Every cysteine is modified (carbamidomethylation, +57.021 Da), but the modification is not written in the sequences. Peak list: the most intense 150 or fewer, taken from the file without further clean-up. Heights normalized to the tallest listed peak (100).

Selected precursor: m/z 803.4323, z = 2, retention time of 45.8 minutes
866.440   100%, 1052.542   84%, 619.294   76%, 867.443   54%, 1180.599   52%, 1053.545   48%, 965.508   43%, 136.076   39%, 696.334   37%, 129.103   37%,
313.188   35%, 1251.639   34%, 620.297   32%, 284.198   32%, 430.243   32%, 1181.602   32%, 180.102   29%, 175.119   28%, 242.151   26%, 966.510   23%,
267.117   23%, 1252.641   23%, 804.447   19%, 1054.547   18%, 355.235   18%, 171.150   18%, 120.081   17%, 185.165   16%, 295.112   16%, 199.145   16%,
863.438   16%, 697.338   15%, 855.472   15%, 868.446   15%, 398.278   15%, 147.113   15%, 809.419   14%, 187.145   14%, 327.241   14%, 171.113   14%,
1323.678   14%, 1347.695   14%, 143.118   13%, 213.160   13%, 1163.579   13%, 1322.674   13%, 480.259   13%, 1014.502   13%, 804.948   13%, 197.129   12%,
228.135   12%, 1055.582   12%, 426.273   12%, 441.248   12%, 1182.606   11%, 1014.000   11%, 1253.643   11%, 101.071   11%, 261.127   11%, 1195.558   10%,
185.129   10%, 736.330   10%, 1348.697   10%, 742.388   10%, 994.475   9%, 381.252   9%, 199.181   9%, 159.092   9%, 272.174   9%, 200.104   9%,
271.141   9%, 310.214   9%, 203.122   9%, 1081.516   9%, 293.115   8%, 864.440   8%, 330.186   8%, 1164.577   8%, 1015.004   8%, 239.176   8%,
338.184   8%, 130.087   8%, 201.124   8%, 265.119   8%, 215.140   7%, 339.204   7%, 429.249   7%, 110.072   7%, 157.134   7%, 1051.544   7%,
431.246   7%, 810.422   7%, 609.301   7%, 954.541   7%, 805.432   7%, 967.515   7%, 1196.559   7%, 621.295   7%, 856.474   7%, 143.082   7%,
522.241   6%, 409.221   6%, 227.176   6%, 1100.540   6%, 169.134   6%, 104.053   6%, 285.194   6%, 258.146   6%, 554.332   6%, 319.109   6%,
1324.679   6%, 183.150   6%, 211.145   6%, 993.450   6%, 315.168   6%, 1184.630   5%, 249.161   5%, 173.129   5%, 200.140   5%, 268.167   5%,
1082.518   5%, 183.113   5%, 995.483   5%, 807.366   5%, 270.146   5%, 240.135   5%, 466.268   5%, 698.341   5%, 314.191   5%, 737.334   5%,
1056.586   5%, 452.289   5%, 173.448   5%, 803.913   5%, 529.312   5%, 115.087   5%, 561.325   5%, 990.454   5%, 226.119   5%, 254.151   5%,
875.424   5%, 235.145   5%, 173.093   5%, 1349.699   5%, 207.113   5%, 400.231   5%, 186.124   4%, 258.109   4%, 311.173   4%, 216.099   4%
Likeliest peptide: LGIAAQSVGISEAAYR (near certain, 99%)
Elemental formula: C70H116N20O23
Theoretical neutral mass: 1604.8522 Da
Error: -1.4 ppm
Explained intensity: 50%
Bond coverage: 14 of 15
Precursor neutral mass: 1604.850 Da
Order taken from the database: L1-G2
Peak assignments:
175.119,y1
338.184,y2
409.221,y3
480.259,y4
609.301,y5
696.334,y6
809.419,y7
866.440,y8
965.508,y9
1052.542,y10
1180.599,y11
1251.639,y12
1322.674,y13
171.113,b2
284.198,b3
355.235,b4
426.273,b5
554.332,b6
1163.579,y11-NH3
143.118,a2
327.241,a4
398.278,a5
240.135,GIS-H2O internal
242.151,GIA internal
258.146,GIS internal
271.141,AAQ internal
313.188,GIAA internal
315.168,QSV internal
101.071,Q immonium
136.076,Y immonium
314.191,GIAA internal+i
697.338,y6+i
698.341,y6+2i
810.422,y7+i
867.443,y8+i
868.446,y8+2i
966.510,y9+i
967.515,y9+2i
1053.545,y10+i
1054.547,y10+2i
1164.577,y11-NH3+i
1181.602,y11+i
1182.606,y11+2i
1252.641,y12+i
1253.643,y12+2i
1323.678,y13+i
1324.679,y13+2i
Likely interfering peptide: MYINSMGNYVPSAR (2+, m/z 801.87): b2 295.112, y4 430.243, b4 522.241, y5 529.312, y8 863.438, y9 994.475, y10 1081.516, y11 1195.558

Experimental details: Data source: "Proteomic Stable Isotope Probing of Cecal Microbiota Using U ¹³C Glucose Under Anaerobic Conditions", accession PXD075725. The sample: organism: mouse cecal microbiota; treatment: 100% U-13C glucose labelling; medium: deoxygenated M9 medium with 0.3 g/L sodium thioglycolate; setting: anaerobic incubation. For digestion, trypsin was used. Acquired on Orbitrap Fusion Lumos with HCD.